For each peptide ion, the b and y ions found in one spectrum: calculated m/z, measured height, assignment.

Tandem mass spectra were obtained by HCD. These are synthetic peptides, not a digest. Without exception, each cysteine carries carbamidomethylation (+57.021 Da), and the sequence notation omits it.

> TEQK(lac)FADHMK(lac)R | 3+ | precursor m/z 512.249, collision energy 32
ion 175.12: 93 [y1]
ion 231.10: 100 [b2]
ion 322.17: 13 [y4++]
ion 375.24: 9 [y2]
ion 415.20: 27 [y6++]
ion 446.71: 6 [b7++]
ion 488.74: 38 [y7++]
ion 506.28: 19 [y3]
ion 588.80: 44 [y8++]
ion 643.33: 35 [y4]
ion 652.82: 23 [y9++]
ion 717.35: 10 [y10++]
ion 829.40: 25 [y6]
ion 976.47: 28 [y7]

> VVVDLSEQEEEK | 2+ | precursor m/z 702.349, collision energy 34
ion 147.11: 23 [y1]
ion 199.14: 100 [b2]
ion 276.16: 7 [y2]
ion 298.21: 10 [b3]
ion 405.20: 11 [y3]
ion 413.24: 12 [b4]
ion 534.24: 14 [y4]
ion 662.30: 18 [y5]
ion 791.34: 18 [y6]
ion 878.37: 67 [y7]
ion 991.46: 36 [y8]
ion 1106.48: 65 [y9]
ion 1205.55: 78 [y10]
ion 1304.62: 5 [y11]

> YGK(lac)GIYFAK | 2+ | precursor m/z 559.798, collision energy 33
ion 147.11: 36 [y1]
ion 218.15: 37 [y2]
ion 221.09: 19 [b2]
ion 365.22: 45 [y3]
ion 421.21: 41 [b3]
ion 449.76: 15 [y7++]
ion 478.23: 9 [b4]
ion 478.27: 2 [y8++]
ion 528.28: 53 [y4]
ion 591.31: 8 [b5]
ion 641.37: 12 [y5]
ion 698.39: 100 [y6]
ion 754.38: 3 [b6]
ion 898.50: 35 [y7]
ion 955.52: 86 [y8]